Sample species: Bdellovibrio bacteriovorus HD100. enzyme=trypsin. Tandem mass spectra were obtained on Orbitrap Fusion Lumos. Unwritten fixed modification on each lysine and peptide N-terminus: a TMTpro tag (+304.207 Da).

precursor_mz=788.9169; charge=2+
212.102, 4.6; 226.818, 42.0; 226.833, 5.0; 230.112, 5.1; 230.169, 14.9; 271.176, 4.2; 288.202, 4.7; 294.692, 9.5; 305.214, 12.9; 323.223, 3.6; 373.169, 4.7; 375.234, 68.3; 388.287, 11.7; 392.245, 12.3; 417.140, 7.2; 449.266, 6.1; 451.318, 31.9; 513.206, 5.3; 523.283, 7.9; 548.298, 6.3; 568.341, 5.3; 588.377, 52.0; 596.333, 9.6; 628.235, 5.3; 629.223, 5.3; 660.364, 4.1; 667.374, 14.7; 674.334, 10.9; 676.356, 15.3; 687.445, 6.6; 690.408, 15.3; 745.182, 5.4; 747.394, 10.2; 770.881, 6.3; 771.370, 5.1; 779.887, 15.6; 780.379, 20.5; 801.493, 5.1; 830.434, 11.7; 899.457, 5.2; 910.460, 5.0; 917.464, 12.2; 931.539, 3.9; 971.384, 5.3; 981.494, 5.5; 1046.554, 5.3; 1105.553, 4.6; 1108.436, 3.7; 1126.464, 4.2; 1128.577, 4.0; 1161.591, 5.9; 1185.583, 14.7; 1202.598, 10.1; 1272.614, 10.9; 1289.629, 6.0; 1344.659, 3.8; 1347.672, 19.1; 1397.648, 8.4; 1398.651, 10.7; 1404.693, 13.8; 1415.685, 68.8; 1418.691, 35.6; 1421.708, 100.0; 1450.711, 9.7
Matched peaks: y2 +IR (288.20); y3 +S (375.23); y6 +IGD (660.36); y7 +S (747.39); y8 +Y (910.46); y9 +A (981.49); y11 +GF (1185.58); b1 +S (392.25); b2 +G (449.27); b3 +F (596.33); b4 +A (667.37); b5 +Y (830.43); b6 +S (917.46); b9 +IGD (1202.60); b10 +S (1289.63); y2-NH3 (271.18); b6-H2O (899.46); a3 (568.34); internal-SIGD (373.17); whole tag (305.21)
Best match: SGFAYSIGDSIR (99%)
PTMs: only the fixed ones
Bonds covered: 8 of 11
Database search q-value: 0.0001
Protein: Ribonuclease R (vacB, Q6MQN7)
Precursor neutral mass: 1575.819 Da